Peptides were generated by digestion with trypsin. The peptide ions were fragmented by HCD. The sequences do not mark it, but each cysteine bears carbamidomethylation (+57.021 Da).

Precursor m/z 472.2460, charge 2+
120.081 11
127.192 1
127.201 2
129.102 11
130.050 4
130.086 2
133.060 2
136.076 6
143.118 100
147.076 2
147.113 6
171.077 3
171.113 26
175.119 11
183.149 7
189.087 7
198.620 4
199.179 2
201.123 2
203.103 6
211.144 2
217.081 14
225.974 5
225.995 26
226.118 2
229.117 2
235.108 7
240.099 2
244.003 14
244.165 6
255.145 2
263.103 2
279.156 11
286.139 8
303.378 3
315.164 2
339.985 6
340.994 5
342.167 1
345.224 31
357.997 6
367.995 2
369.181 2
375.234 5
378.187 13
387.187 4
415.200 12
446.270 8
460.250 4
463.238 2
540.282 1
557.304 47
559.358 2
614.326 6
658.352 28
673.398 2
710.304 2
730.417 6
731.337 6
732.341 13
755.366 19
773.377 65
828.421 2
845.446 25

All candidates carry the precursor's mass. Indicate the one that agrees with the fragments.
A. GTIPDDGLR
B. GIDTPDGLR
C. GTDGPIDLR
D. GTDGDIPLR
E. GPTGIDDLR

B: GIDTPDGLR. Tally of matched b and y ions: 3 for A, 10 for B, 1 for C, 1 for D and 1 for E.

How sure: 0.99
Fragment ions: 143.118 [a_2], 171.113 [b_2], 175.119 [y_1], 189.087 [int. DT-CO], 201.123 [int. ID-CO], 217.081 [int. DT], 229.117 [int. ID], 279.156 [y_5(2+)], 286.139 [b_3], 345.224 [y_3], 378.187 [y_7-H2O(2+)], 387.187 [b_4], 460.250 [y_4], 463.238 [p-H2O(2+)], 540.282 [y_5-NH3], 557.304 [y_5], 658.352 [y_6], 755.366 [y_7-H2O], 773.377 [y_7]